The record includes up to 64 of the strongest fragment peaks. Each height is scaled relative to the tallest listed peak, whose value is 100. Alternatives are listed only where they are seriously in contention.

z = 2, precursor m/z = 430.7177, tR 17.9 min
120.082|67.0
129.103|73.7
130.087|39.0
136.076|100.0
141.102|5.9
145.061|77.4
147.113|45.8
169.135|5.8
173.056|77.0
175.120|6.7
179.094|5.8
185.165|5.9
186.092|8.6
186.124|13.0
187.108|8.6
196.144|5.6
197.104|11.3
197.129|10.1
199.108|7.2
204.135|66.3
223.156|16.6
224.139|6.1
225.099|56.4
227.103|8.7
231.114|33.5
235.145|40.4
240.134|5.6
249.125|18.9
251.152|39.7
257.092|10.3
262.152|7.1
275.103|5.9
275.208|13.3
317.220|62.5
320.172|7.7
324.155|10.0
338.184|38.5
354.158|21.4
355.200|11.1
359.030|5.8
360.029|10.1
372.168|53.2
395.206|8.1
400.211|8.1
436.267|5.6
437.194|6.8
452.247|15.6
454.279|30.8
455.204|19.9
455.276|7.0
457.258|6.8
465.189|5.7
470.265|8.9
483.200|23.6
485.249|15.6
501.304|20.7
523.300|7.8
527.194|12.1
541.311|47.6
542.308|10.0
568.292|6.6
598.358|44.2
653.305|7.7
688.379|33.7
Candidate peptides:
1) [+43.0058]-EFSHLGK (fairly high)
PTMs: carbamylation on the N-terminus
Formula: C38H57N11O12
Calculated mass: 859.4188 Da
Matched intensity: 54%
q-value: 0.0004
Species: Homo sapiens
Precursor neutral mass: 859.421 Da
Order taken from the database: none
Ions assigned:
  147.11 y1
  204.14 y2
  317.22 y3
  454.28 y4
  541.31 y5
  688.38 y6
  173.06 b1
  129.10 y1-H2O
  130.09 y1-NH3
  186.12 y2-H2O
  187.11 y2-NH3
  436.27 y4-H2O
  523.30 y5-H2O
  262.15 y5-H2O 2+
  145.06 a1
  320.17 internal SHL-H2O
  338.18 internal SHL
  354.16 internal FSH-H2O
  372.17 internal FSH
  395.21 internal SHLG
  120.08 imm F

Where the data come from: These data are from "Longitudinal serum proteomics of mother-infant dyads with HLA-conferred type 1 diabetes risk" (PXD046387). The sample originates from Homo sapiens. Digestion of the proteins employed trypsin. MS instrument: Q Exactive HF | fragmentation: HCD.